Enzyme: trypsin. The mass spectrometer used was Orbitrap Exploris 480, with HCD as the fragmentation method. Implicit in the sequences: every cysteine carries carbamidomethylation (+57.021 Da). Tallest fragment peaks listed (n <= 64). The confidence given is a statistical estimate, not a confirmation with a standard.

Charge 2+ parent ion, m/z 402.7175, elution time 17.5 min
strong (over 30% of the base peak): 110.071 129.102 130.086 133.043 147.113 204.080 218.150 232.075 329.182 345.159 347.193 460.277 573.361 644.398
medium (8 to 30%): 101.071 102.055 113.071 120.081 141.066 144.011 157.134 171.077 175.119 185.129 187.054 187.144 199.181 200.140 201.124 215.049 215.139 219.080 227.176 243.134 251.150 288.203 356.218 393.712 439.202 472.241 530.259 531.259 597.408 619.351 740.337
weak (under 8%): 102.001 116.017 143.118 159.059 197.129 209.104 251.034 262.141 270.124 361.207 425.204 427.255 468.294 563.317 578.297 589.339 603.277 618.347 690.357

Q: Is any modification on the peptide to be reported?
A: Modifications to report: none.

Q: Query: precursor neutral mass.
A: 803.420 Da [(m/z − 1.00728) × 2].

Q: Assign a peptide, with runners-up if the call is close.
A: CALIEAK, very strong, 99%

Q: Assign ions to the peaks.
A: 102.055 [Imm-E] | 129.102 [y1-H2O] | 130.086 [y1-NH3] | 133.043 [a1] | 147.113 [y1] | 157.134 [int(AL-CO)] | 185.129 [int(AL)] | 199.181 [int(LI-CO)] | 200.140 [y2-H2O] | 201.124 [y2-NH3] | 204.080 [a2] | 215.139 [int(IE-CO)] | 218.150 [y2] | 227.176 [int(LI)] | 232.075 [b2] | 243.134 [int(IE)] | 329.182 [y3-H2O] | 345.159 [b3] | 347.193 [y3] | 356.218 [int(LIE)] | 393.712 [precursor-H2O++] | 427.255 [int(ALIE)] | 460.277 [y4] | 573.361 [y5] | 644.398 [y6]

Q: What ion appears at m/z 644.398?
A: The peak at m/z 644.398 belongs to y6, i.e. the last 6 residues (ALIEAK), charge 1+.

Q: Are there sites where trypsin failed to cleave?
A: None were missed.

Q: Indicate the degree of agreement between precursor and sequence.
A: Calc. m/z 402.7178, error -0.8 ppm.

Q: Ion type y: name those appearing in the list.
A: y1, y2, y3, y4, y5 and y6.